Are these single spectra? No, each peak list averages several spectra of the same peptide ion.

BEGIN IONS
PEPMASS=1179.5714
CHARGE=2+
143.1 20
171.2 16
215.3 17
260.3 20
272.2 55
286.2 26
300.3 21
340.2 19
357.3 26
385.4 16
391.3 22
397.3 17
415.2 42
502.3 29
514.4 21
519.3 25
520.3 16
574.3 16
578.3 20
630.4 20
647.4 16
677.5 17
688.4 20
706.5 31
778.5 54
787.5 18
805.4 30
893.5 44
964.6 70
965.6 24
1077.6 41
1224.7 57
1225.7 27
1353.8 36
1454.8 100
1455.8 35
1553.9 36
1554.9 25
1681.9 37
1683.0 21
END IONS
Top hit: VDGLEYGAVTEFIADMQQMLK
Conf.: 0.99
Molecular formula: C104H164N24O34S2 | Intensity explained: 81% | Backbone bonds with an ion: 17 of 20 | Order not shown by the fragments: V1-D2, G7-A8, L20-K21
Peak labels: b2 215.3, y2 260.3, b3 272.2, a4 357.3, b4 385.4, y3 391.3, y4-17 502.3, b5 514.4, y4 519.3, y5-17 630.4, y5 647.4, b6 677.5, a7 706.5, y6 778.5, b8-18 787.5, b8 805.4, y7 893.5, y8 964.6, y8 iso1 965.6, y9 1077.6, y10 1224.7, y10 iso1 1225.7, y11 1353.8, y12 1454.8, y12 iso1 1455.8, y13 1553.9, y13 iso1 1554.9, y15 1681.9, y15 iso1 1683.0

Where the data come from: Sample source (organism): Zea mays. MS2 fragmentation method: HCD. The fragment scans are low resolution (about ±0.5 m/z).